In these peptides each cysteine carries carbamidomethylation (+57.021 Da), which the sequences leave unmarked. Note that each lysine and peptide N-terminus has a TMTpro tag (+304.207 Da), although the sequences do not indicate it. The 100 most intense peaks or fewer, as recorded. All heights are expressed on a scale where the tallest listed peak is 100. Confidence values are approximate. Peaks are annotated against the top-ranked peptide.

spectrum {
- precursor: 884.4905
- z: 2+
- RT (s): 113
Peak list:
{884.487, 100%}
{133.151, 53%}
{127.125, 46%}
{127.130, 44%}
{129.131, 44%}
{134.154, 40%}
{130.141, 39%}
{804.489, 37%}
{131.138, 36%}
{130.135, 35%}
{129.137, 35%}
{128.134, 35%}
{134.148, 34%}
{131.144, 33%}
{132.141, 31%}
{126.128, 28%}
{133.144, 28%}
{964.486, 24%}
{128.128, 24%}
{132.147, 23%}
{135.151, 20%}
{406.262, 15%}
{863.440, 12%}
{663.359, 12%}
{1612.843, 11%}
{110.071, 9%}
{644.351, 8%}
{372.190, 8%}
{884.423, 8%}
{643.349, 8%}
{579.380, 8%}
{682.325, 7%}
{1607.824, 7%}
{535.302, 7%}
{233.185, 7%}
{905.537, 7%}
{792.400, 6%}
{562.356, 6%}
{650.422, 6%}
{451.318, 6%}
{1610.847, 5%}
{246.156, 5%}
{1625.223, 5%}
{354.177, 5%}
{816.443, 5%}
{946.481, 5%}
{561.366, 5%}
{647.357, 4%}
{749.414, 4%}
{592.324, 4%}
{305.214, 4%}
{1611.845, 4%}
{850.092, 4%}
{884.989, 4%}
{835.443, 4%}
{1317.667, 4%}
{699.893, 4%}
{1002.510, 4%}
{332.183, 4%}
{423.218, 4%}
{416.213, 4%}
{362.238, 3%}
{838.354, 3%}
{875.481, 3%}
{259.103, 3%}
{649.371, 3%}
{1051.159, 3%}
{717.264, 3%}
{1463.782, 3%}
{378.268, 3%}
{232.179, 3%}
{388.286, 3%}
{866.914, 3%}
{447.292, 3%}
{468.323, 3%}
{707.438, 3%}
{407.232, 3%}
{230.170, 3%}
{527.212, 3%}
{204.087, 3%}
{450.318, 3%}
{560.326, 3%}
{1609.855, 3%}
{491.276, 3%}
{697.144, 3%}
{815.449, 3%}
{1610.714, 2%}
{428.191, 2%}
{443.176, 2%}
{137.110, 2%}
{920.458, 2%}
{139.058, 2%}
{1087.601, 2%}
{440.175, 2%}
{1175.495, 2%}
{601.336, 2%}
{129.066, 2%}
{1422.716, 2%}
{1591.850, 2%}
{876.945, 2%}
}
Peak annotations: 451.318 [y1 +K], 579.380 [y2 +Q], 650.422 [y3 +A], 707.438 [y4 +G], 804.489 [y5 +P], 905.537 [y6 +T], 406.262 [b1 +T], 535.302 [b2 +E], 592.324 [b3 +G], 663.359 [b4 +A], 792.400 [b5 +E], 863.440 [b6 +A], 964.486 [b7 +T], 1317.667 [b11], 561.366 [y2-H2O], 562.356 [y2-NH3], 1087.601 [y8-H2O], 946.481 [b7-H2O], 378.268 [a1], 835.443 [a6], 875.481 [precursor-H2O 2+], 884.487 [precursor 2+], 354.177 [internal PGAQ], 305.214 [cleaved tag], 126.128 [reporter ion], 127.125 [reporter ion], 127.130 [reporter ion], 128.128 [reporter ion], 128.134 [reporter ion], 129.131 [reporter ion], 129.137 [reporter ion], 130.135 [reporter ion], 130.141 [reporter ion], 131.138 [reporter ion], 131.144 [reporter ion], 132.141 [reporter ion], 132.147 [reporter ion], 133.144 [reporter ion], 133.151 [reporter ion], 134.148 [reporter ion], 134.154 [reporter ion], 135.151 [reporter ion], 884.989 [precursor 2+ isotope]
Peptide call: TEGAEATPGAQK - secure
Modifications: only the fixed ones
Chemical formula: C63[13C]14H128N16[15N]4O26
Monoisotopic mass: 1766.9660 Da
Precursor mass error: +0.3 ppm
Explained intensity: 80%
Protein's organism: Homo sapiens
Order taken from the database: none

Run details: In terms of species, the sample is from Homo sapiens. Protein cleavage by trypsin. Spectra from Orbitrap Astral, fragmentation method HCD.